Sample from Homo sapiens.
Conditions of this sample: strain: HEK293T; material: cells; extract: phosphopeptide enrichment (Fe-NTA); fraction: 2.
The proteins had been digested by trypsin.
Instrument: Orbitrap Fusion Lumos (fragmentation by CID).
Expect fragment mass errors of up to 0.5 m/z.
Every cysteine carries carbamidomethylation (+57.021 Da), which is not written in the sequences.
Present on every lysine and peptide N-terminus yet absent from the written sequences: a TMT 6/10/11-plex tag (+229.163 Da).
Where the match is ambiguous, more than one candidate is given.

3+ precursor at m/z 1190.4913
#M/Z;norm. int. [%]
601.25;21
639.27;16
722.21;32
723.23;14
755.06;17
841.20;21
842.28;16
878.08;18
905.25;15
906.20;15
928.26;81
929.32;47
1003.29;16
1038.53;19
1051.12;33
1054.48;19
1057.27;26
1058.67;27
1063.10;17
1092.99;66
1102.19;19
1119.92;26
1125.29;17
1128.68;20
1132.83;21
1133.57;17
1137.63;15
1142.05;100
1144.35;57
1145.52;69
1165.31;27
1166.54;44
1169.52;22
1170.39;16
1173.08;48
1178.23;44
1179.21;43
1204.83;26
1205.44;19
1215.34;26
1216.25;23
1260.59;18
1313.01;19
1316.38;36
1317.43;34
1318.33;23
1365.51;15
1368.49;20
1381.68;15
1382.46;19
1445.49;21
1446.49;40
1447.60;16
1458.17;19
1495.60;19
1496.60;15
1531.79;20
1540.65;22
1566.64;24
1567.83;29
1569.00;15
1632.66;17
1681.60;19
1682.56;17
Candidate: S[Phospho]PDLSNQNSDQANEEWETASESSDFTSER
ID confidence: 0.80
Next best: SPDLS[Phospho]NQNSDQANEEWETASESSDFTSER 0.15
The peaks do not settle the modification site.
Protein match: Protein PRRC2A (PRRC2A, P48634); Position in protein: 1306-1334
Peaks accounted for (first sequence): y5 (639.27), y7 (841.20), y8 (928.26), y9 (1057.27), y10 (1144.35), y11 (1215.34), y12 (1316.38), y13 (1445.49), b4 (722.21), b8 (1165.31), b11 (1495.60), b12 (1566.64), b16++ (1063.10), b18++ (1178.23), y19-H2O++ (1092.99), b6-H2O or b14++ (905.25), b4 13C (723.23), y8 13C (929.32), y11 13C (1216.25), y12 13C (1317.43), b11 13C (1496.60)